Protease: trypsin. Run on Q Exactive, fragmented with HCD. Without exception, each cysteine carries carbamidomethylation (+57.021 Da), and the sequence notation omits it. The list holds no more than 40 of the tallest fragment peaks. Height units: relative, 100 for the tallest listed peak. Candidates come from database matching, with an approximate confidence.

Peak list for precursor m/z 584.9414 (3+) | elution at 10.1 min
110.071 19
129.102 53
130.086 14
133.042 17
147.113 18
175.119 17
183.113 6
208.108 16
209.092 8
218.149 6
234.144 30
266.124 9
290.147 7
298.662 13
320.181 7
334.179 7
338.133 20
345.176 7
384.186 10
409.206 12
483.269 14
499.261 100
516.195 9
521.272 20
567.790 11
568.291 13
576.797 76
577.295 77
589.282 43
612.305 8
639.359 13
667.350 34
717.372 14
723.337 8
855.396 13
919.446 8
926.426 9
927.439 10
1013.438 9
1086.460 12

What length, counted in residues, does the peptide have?
Number of residues: 15.

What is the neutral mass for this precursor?
Subtract 1.00728 from the m/z and multiply the result by 3: 1751.802 Da.

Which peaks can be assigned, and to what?
  110.07 imm. H
  129.10 y1-18
  130.09 y1-17
  133.04 imm. C(cam)
  147.11 y1
  218.15 y2
  290.15 b5-17(2+)
  298.66 b5(2+)
  334.18 b6(2+)
  483.27 y4
  499.26 b4
  612.31 y5
  639.36 a6
  667.35 b6
  723.34 y6-17
  855.40 y7
  926.43 y8
  1013.44 b9
  1086.46 y9

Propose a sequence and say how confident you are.
LRDNPACADQEHQAK (0.99)

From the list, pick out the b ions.
b4, b5, b6 and b9.

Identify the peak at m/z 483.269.
The peak at m/z 483.269 is y4: the last 4 residues (HQAK), charge 1+.